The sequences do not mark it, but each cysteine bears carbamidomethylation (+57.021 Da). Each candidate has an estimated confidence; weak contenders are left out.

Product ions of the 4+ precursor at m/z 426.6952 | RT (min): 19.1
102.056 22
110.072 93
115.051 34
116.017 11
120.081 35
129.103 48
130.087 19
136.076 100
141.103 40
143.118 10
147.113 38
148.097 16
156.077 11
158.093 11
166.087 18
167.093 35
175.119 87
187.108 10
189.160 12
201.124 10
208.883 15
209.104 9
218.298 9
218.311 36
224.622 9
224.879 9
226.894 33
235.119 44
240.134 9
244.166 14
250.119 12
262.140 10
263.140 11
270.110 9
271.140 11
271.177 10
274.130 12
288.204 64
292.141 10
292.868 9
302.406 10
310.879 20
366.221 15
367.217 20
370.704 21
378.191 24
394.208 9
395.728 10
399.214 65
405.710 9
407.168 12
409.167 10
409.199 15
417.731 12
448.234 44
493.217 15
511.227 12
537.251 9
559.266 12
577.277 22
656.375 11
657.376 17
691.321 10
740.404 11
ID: HPGDSK(gg)NYNECIR, probability 99%
Modified residues: a diglycine remnant of ubiquitin on K6
Calculated monoisotopic mass: 1702.7482 Da
Mass error: +2.1 ppm
Matched intensity: 40%
Bond coverage: 8 of 12
Species: Homo sapiens
Explained peaks: 175.12 -> y1 | 288.20 -> y2 | 448.23 -> y3 | 224.62 -> y3²⁺ | 577.28 -> y4 | 691.32 -> y5 | 235.12 -> b2 | 292.14 -> b3 | 407.17 -> b4 | 158.09 -> y1-NH3 | 271.18 -> y2-NH3 | 559.27 -> y4-H2O | 274.13 -> b3-H2O | 270.11 -> internal PGD | 102.06 -> immonium E | 110.07 -> immonium H | 136.08 -> immonium Y

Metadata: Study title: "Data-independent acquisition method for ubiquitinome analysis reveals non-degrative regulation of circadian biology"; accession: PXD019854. Sample origin: Homo sapiens. Cleaved with trypsin. Spectra were recorded on Q Exactive using HCD fragmentation.